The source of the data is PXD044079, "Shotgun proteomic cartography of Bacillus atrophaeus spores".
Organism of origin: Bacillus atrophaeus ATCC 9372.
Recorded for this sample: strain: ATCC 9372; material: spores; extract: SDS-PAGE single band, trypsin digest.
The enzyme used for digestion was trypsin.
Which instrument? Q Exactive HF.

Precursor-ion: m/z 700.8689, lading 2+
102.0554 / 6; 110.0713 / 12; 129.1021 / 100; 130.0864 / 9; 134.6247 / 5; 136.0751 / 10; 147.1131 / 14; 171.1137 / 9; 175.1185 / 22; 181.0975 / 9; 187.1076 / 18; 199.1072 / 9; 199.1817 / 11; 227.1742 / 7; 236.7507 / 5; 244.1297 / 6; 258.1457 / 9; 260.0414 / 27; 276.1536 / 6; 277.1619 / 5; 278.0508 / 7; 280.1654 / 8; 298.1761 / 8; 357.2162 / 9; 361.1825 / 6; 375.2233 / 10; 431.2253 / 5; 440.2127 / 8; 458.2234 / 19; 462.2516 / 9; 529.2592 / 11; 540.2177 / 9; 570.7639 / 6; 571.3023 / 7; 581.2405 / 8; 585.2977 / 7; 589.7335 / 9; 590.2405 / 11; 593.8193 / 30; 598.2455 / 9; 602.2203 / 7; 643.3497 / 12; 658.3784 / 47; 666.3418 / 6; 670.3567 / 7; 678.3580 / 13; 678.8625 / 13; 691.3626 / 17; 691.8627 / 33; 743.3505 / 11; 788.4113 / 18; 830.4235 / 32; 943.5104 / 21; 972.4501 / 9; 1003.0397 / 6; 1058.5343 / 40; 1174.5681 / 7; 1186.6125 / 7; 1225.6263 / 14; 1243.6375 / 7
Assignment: DVKDIGDPVSVEK - very strong
Calculated mass: 1399.7195 Da | Precursor error: +2.7 ppm | Bonds covered: 10 of 12 | Source protein: ABC transporter ferrioxamine binding lipoprotein (BATR1942_17840, A0ABM5M2Q3) | Residues: 96-108 | Species: Bacillus atrophaeus | Order not shown by the fragments: G6-D7, P8-V9
Assignments:
mz,ion
102.0554,Imm-E
129.1021,y1-18
130.0864,y1-17
147.1131,y1
171.1137,internal IG
187.1076,a2
244.1297,internal KD
258.1457,y2-18
276.1536,y2
357.2162,y3-18
375.2233,y3
440.2127,b4-18
458.2234,b4
462.2516,y4
571.3023,b5
585.2977,y11-17^2
593.8193,y11^2
643.3497,y12^2
658.3784,y6
691.8627,parent-18^2
743.3505,b7
830.4235,y8
943.5104,y9
1058.5343,y10
1186.6125,y11